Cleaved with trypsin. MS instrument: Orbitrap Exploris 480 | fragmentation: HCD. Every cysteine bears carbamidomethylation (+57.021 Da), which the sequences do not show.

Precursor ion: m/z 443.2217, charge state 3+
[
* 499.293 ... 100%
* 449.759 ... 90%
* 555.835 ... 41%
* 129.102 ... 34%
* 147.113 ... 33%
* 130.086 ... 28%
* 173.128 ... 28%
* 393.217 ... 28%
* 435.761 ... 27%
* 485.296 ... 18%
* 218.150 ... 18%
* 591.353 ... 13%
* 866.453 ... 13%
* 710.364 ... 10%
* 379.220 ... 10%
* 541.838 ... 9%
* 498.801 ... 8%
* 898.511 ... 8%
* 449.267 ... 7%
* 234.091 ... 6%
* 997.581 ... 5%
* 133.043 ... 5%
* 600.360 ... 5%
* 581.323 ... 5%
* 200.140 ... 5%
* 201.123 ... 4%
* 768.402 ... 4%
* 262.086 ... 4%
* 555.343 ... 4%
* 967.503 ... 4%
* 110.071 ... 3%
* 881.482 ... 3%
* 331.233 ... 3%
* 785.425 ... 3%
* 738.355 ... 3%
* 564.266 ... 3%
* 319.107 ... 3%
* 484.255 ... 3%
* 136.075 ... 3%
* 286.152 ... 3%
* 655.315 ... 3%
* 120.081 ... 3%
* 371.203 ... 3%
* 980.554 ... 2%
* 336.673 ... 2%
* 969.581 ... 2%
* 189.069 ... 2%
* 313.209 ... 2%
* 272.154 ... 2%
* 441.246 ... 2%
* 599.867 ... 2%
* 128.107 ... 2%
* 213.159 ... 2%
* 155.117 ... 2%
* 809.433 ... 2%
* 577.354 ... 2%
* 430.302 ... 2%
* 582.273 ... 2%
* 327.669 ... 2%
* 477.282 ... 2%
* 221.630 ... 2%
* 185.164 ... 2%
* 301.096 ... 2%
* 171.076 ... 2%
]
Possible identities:
1. TVCTGVEMFRK, 0.99
Modified residues: only the fixed ones
Molecular formula: C56H94N16O17S2
Bond coverage: 7 of 10
Order not fixed by the main ion series: T1-V2, M8-R10
Explained peaks: 120.081 [immonium F] | 129.102 [y1-H2O] | 130.086 [y1-NH3] | 133.043 [immonium C(cam)] | 147.113 [y1] | 173.128 [a2] | 201.123 [b2] | 301.096 [int(CTG-H2O)] | 319.107 [int(CTG)] | 484.255 [y8^2+] | 564.266 [y9^2+] | 581.323 [y4] | 582.273 [b10-H2O^2+] | 710.364 [y5] | 809.433 [y6] | 866.453 [y7] | 967.503 [y8]
Probable co-eluting peptide: RREETLIVLAK, 3+, precursor 443.27. Ions: 218.150 [y2] | 313.209 [b2] | 331.233 [y3] | 430.302 [y4] | 785.425 [b6] | 898.511 [b7] | 997.581 [b8]